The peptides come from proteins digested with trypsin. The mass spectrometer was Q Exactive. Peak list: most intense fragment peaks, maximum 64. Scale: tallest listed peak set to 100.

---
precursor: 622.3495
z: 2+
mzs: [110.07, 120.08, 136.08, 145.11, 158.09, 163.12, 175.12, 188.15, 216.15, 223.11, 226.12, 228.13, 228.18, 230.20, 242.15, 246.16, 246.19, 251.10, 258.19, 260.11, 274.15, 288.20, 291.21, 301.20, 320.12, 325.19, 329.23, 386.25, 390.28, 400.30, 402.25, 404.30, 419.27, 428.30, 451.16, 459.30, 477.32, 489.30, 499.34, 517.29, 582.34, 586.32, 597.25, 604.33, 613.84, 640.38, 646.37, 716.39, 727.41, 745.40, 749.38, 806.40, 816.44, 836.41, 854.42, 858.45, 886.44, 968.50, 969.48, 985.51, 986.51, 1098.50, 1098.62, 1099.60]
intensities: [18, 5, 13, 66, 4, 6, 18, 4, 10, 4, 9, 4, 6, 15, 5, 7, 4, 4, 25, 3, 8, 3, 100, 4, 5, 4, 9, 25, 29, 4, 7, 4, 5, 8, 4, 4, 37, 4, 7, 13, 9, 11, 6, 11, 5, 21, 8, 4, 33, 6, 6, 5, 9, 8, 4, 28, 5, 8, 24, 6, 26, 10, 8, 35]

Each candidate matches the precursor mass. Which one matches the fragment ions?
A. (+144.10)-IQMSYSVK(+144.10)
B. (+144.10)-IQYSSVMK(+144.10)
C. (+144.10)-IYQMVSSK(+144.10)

A
How many b and y ions does each candidate match? 12 for A, 5 for B and 3 for C.

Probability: 0.99
Marked peaks:
| m/z | ion |
|---|---|
| 291.21 | y1 |
| 390.28 | y2 |
| 477.32 | y3 |
| 640.38 | y4 |
| 727.41 | y5 |
| 858.45 | y6 |
| 986.51 | y7 |
| 258.19 | b1 |
| 386.25 | b2 |
| 517.29 | b3 |
| 604.33 | b4 |
| 854.42 | b6 |
| 459.30 | y3-H2O |
| 968.50 | y7-H2O |
| 969.48 | y7-NH3 |
| 586.32 | b4-H2O |
| 749.38 | b5-H2O |
| 836.41 | b6-H2O |
| 230.20 | a1 |
| 489.30 | a3 |
| 613.84 | p-NH3++ |
| 223.11 | internal-SY-CO |
| 251.10 | internal-SY |
| 260.11 | internal-QM |
| 136.08 | immonium Y |
| 145.11 | intact tag |